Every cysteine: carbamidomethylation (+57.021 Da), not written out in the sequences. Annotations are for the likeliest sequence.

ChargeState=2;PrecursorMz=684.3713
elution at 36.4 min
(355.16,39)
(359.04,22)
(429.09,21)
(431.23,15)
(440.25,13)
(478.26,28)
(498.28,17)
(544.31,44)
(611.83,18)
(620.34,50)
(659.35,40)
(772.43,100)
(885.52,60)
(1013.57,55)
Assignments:
y4: 431.23
y5: 544.31
y6: 659.35
y7: 772.43
y8: 885.52
y9: 1013.57
y11++: 620.34
b4: 355.16
y9-H2O++: 498.28
y11-NH3++: 611.83
Best hit: GAPEQILDLANAR
P(correct): 99%
Calculated mass: 1366.7205 Da
Precursor mass error: +5.5 ppm
Matched intensity: 84%
Backbone bonds with an ion: 7 of 12
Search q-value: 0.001
Order taken from the database: G1-A2, P3-E4, A10-R13

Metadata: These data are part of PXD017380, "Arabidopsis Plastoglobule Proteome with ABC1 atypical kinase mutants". Organism of origin: Arabidopsis thaliana. Protease for the digest: trypsin. Mass spectrometer used: Q Exactive.